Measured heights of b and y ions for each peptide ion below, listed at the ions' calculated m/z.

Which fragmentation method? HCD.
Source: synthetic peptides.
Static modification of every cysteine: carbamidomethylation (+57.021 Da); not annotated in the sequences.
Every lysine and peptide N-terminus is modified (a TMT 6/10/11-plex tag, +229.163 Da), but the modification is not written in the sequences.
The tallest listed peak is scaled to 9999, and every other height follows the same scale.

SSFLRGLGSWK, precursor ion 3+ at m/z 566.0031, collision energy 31
281.681[1666] <y2^2>; 317.202[1666] <b1>; 325.197[666] <y3^2>; 376.276[7997] <y1>; 404.234[1333] <b2>; 410.250[666] <y5^2>;
410.748[9999] <b5^2>; 438.761[666] <y6^2>; 439.258[1333] <b6^2>; 495.800[1000] <b7^2>; 516.811[666] <y7^2>; 524.311[1333] <b8^2>;
551.303[3999] <b3>; 562.355[5000] <y2>; 567.827[1666] <b9^2>; 573.353[666] <y8^2>; 646.887[2333] <y9^2>; 649.387[3667] <y3>;
660.867[1333] <b10^2>; 664.387[3000] <b4>; 690.404[3000] <y10^2>; 706.409[8666] <y4>; 819.493[1333] <y5>; 820.488[666] <b5>;
876.514[6664] <y6>; 877.509[3000] <b6>

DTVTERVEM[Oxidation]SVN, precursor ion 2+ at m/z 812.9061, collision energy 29
133.061[2099] <y1>; 232.129[1100] <y2>; 319.161[300] <y3>; 345.197[9999] <b1>; 446.245[2800] <b2>; 466.197[300] <y4>;
466.256[3000] <b6^2>; 515.790[1100] <b7^2>; 545.313[3501] <b3>; 580.311[8798] <b8^2>; 646.361[1999] <b4>; 653.829[1899] <b9^2>;
697.345[6201] <b10^2>; 746.879[9599] <b11^2>; 775.404[3300] <b5>; 850.409[700] <y7>; 931.505[500] <b6>; 1080.499[700] <y9>;
1159.616[600] <b8>; 1179.567[500] <y10>; 1280.615[1000] <y11>

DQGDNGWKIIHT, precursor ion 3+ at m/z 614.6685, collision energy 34
120.066[200] <y1>; 257.124[3401] <y2>; 345.197[1300] <b1>; 370.208[400] <y3>; 473.256[500] <b2>; 483.293[200] <y4>;
530.277[400] <b3>; 599.351[200] <y8^2>; 645.304[2099] <b4>; 680.357[9999] <b8^2>; 736.899[5297] <b9^2>; 759.347[500] <b5>;
793.441[2199] <b10^2>; 816.369[1000] <b6>; 840.550[200] <y5>; 1002.448[300] <b7>

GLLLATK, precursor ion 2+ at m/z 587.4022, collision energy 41
287.192[4299] <b1>; 376.276[3999] <y1>; 400.276[8500] <b2>; 477.323[5000] <y2>; 513.360[9999] <b3>; 548.361[6401] <y3>;
626.444[7402] <b4>; 661.445[4599] <y4>; 697.481[4299] <b5>; 774.529[2700] <y5>; 798.529[1200] <b6>; 887.613[700] <y6>

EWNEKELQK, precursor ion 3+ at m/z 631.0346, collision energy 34
359.213[6664] <b1>; 376.276[6664] <y1>; 504.334[3332] <y2>; 552.363[6664] <y5^2>; 617.418[3332] <y3>; 637.843[9999] <b6^2>;
673.906[3332] <y7^2>; 758.414[3332] <b8^2>; 766.945[6664] <y8^2>

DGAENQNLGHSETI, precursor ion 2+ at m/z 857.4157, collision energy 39
233.150[600] <y2>; 345.197[9999] <b1>; 402.219[900] <b2>; 473.256[2900] <b3>; 586.283[600] <y5>; 602.298[3401] <b4>;
633.307[700] <b10^2>; 643.305[300] <y6>; 676.823[600] <b11^2>; 716.341[1999] <b5>; 741.345[400] <b12^2>; 844.400[2500] <b6>;
958.443[4499] <b7>; 1071.527[1899] <b8>; 1128.548[3100] <b9>